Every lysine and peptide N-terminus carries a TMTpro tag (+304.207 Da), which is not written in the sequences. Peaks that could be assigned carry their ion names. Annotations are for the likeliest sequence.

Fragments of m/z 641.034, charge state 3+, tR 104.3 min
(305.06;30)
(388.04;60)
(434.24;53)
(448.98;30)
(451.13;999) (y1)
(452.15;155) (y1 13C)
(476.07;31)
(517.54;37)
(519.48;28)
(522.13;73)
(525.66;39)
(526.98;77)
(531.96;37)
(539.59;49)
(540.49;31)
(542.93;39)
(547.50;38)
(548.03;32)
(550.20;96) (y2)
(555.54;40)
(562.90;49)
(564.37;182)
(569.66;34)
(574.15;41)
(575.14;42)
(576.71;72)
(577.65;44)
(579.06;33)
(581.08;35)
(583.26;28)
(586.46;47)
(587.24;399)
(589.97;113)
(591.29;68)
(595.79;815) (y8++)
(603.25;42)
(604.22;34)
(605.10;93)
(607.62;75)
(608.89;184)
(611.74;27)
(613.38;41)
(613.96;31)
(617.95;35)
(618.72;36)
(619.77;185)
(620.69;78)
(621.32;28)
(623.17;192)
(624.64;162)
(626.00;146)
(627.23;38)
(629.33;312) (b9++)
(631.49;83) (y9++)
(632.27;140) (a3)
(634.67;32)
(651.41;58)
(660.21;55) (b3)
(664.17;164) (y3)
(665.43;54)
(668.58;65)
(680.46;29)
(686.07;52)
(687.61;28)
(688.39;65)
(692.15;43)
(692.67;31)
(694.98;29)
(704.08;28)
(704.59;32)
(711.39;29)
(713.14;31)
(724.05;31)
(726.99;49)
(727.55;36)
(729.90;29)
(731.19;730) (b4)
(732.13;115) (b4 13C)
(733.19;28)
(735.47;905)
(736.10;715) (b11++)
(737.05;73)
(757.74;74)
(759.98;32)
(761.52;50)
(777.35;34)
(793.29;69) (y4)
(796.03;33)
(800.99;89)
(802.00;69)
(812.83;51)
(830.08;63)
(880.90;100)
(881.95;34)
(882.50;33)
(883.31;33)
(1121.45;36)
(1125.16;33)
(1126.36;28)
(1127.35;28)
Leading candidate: ELLAPGNEENVK (confidence 0.98)
Mods: only the fixed ones
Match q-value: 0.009
Order not fixed by the main ion series: E1-L3, P5-E8

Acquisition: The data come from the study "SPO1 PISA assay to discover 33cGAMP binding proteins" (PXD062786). The material is from Bacillus phage SPO1. Sample conditions: material: phage-infected cell lysate; extract: soluble protein after heat treatment (PISA); multiplexed conditions: buffer control, 3′3′-cGAMP 200 µM, 3′3′-cGG 200 µM; heat gradient 48–58 °C. Proteins were digested with trypsin. Spectra were acquired by CID fragmentation; the instrument was Orbitrap Eclipse. Fragment tolerance: 0.5 m/z.